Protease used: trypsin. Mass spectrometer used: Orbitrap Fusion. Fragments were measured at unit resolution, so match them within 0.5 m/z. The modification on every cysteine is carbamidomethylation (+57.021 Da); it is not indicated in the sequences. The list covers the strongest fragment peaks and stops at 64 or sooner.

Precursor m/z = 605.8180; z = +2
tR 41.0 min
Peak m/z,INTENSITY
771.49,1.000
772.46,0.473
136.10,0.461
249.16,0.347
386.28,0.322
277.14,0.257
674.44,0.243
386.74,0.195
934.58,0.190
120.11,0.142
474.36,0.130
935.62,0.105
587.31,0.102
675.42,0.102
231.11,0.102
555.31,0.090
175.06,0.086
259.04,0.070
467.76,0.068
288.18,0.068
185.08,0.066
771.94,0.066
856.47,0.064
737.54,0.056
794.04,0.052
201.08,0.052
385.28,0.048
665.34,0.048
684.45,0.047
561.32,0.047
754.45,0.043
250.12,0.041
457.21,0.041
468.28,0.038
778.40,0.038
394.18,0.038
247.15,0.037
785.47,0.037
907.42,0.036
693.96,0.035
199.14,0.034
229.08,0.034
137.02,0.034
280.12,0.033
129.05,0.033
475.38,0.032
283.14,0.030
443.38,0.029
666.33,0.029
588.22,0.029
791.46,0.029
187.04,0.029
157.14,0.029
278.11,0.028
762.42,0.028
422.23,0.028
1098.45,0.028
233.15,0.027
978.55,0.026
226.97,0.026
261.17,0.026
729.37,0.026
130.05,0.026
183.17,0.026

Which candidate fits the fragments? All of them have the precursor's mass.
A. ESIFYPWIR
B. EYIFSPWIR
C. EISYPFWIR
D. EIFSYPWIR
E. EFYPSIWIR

E, peptide EFYPSIWIR.

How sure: 0.99
Fragment assignments: imm(F) (120.11), imm(Y) (136.10), y1-H2O (157.14), y1 (175.06), a2 (249.16), b2-H2O (259.04), b2 (277.14), y2 (288.18), y6++ (386.28), b3-H2O (422.23), y3-NH3 (457.21), y3 (474.36), y3 iso1 (475.38), y4 (587.31), y4 iso1 (588.22), y5 (674.44), y5 iso1 (675.42), b6 (737.54), y6-NH3 (754.45), y6 (771.49), y7 (934.58), y7 iso1 (935.62)